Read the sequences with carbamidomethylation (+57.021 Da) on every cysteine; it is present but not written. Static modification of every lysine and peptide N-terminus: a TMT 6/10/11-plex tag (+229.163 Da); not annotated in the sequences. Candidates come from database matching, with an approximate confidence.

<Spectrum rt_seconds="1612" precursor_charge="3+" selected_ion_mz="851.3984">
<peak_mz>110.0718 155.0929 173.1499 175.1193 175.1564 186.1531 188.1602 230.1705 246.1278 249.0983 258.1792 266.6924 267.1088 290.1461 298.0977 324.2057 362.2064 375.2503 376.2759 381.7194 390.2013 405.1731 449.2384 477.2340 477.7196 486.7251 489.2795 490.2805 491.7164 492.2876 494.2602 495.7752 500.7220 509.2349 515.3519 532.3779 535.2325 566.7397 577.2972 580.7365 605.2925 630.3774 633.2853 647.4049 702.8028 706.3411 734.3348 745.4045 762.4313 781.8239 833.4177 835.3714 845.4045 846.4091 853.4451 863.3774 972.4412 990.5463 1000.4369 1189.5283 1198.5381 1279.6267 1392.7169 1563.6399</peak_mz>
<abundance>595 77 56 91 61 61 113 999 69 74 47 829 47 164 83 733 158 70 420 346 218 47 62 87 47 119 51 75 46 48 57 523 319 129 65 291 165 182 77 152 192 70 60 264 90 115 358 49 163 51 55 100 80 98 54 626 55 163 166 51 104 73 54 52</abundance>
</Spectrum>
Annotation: 376.2759 y1, 532.3779 y2, 266.6924 y2^2+, 647.4049 y3, 324.2057 y3^2+, 762.4313 y4, 381.7194 y4^2+, 990.5463 y6, 495.7752 y6^2+, 1279.6267 y9, 1392.7169 y10, 845.4045 y12^2+, 390.2013 b1, 477.2340 b2, 605.2925 b3, 734.3348 b4, 863.3774 b5, 1000.4369 b6, 500.7220 b6^2+, 580.7365 b7^2+, 781.8239 b11^2+, 515.3519 y2-NH3, 258.1792 y2-NH3^2+, 630.3774 y3-NH3, 745.4045 y4-NH3, 491.7164 b6-H2O^2+, 362.2064 a1, 449.2384 a2, 577.2972 a3, 706.3411 a4, 972.4412 a6, 249.0983 int(EH-H2O), 267.1088 int(EH), 298.0977 int(HC), 110.0718 imm H, 230.1705 whole tag
Possible peptides:
#1 CSQEEHCLSSDLDDDRK (0.99)
Modifications: only the fixed ones | Molecular formula: C96[13C]8H168N28[15N]2O40S2 | Theoretical neutral mass: 2551.1685 Da | Precursor error: +1.9 ppm | Cleavages seen: 13 of 16 | Taxon: Mus musculus

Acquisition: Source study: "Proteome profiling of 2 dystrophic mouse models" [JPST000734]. This sample is of Mus musculus origin. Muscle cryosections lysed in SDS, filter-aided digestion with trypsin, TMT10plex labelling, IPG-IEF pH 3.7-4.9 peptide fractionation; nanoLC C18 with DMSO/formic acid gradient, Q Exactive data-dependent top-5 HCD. Sample conditions: strain: C57BL/6 background; material: tibialis anterior muscle; health: mixed: healthy and Duchenne muscular dystrophy models; multiplexed genotypes: wild type, mdx, mdx52 (3 mice each); fraction: IEF fraction 32. Proteins were cut into peptides with trypsin. For these measurements the instrument was Q Exactive and fragmentation was done by HCD.